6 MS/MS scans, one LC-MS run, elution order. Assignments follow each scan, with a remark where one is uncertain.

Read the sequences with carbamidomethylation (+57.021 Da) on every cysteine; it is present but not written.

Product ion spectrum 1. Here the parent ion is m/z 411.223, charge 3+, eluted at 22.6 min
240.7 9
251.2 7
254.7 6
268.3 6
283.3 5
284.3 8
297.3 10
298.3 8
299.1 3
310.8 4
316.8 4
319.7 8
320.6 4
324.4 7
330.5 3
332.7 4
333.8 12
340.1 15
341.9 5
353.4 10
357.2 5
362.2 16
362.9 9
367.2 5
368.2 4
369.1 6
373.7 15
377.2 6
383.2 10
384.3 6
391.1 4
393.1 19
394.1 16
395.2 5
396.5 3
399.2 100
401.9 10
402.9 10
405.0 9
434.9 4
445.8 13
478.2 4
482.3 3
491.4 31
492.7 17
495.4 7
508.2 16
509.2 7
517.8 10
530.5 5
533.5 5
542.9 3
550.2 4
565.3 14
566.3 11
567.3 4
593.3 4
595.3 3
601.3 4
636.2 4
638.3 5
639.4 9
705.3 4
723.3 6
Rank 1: no reliable match

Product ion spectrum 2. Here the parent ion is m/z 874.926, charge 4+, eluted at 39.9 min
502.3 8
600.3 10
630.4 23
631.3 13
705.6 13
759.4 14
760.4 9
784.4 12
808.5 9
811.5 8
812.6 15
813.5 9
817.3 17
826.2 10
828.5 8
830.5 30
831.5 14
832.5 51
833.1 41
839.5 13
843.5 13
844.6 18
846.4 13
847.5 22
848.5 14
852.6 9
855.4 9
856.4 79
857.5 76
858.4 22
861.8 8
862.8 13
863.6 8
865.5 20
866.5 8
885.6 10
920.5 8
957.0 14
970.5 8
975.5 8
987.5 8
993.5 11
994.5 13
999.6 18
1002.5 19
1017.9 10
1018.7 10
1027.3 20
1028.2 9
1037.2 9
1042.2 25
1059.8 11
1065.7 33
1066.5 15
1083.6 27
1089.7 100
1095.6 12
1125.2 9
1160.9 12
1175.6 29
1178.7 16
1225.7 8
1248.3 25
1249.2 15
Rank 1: unidentified

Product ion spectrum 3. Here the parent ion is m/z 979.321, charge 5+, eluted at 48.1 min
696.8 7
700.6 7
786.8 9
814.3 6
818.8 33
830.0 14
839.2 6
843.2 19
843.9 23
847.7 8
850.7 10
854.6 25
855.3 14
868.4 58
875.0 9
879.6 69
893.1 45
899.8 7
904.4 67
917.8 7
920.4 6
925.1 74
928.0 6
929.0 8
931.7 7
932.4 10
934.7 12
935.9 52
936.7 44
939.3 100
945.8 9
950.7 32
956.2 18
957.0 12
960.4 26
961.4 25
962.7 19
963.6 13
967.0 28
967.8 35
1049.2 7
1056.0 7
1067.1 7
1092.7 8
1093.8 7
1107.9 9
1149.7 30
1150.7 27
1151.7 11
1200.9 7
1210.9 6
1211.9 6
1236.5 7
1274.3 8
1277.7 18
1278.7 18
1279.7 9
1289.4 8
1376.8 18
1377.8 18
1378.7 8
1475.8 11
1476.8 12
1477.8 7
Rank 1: none found

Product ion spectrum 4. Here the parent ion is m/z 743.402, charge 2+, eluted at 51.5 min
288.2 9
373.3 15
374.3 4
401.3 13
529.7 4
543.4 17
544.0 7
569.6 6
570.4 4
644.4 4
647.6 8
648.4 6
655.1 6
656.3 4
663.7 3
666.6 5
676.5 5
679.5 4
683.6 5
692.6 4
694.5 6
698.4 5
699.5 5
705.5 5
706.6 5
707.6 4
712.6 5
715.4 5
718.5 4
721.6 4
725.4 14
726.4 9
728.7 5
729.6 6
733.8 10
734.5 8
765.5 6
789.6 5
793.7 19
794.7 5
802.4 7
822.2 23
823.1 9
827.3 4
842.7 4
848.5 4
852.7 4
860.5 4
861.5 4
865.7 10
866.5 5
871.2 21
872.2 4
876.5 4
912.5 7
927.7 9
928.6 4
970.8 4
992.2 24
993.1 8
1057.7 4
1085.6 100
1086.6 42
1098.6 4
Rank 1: TEGIPQAAMIDVLK
Match confidence: 70%
Competing matches: none
Peak identities:
288.2 9 b3
373.3 15 a4
374.3 4 ?
401.3 13 b4
529.7 4 ?
543.4 17 y10²⁺
544.0 7 ?
569.6 6 ?
570.4 4 ?
644.4 4 ?
647.6 8 ?
648.4 6 ?
655.1 6 ?
656.3 4 ?
663.7 3 ?
666.6 5 ?
676.5 5 ?
679.5 4 b7-H2O
683.6 5 ?
692.6 4 ?
694.5 6 ?
698.4 5 ?
699.5 5 ?
705.5 5 ?
706.6 5 ?
707.6 4 ?
712.6 5 ?
715.4 5 ?
718.5 4 y6
721.6 4 ?
725.4 14 ?
726.4 9 ?
728.7 5 ?
729.6 6 ?
733.8 10 ?
734.5 8 parent-H2O²⁺
765.5 6 ?
789.6 5 y7
793.7 19 ?
794.7 5 ?
802.4 7 ?
822.2 23 ?
823.1 9 ?
827.3 4 ?
842.7 4 y8-H2O
848.5 4 ?
852.7 4 ?
860.5 4 y8
861.5 4 ?
865.7 10 ?
866.5 5 ?
871.2 21 ?
872.2 4 ?
876.5 4 ?
912.5 7 ?
927.7 9 ?
928.6 4 ?
970.8 4 ?
992.2 24 ?
993.1 8 ?
1057.7 4 ?
1085.6 100 y10
1086.6 42 y10 isotope
1098.6 4 ?

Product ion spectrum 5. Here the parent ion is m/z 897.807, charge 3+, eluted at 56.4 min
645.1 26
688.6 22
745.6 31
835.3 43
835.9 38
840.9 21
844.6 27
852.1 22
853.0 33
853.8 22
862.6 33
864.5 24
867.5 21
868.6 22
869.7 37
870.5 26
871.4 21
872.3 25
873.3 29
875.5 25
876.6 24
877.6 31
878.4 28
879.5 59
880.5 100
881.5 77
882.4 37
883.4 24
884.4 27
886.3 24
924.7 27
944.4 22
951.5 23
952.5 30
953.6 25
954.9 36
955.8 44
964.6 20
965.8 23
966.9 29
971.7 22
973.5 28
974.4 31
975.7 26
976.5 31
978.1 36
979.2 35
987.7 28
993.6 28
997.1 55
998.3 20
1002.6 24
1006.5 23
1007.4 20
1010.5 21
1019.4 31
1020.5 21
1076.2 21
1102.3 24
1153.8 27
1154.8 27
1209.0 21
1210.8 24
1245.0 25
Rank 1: unassigned

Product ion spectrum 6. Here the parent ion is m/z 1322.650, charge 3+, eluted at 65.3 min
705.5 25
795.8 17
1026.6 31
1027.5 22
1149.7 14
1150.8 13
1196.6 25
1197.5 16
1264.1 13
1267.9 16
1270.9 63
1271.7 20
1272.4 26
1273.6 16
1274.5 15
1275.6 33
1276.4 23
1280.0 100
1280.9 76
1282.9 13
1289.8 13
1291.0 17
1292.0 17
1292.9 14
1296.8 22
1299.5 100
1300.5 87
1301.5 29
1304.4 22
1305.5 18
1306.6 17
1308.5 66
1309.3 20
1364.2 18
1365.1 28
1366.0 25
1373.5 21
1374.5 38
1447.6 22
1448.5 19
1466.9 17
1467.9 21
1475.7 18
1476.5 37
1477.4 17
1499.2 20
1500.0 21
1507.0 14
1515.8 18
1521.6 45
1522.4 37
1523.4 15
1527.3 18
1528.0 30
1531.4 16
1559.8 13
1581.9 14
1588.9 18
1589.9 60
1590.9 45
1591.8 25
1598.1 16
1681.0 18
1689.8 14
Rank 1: no confident match

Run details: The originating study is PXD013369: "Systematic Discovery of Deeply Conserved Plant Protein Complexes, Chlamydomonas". Species sampled: Chlamydomonas reinhardtii. The enzyme used for digestion was trypsin. Fragmentation was done with CID. MS2 resolution: low (0.5 m/z tolerance).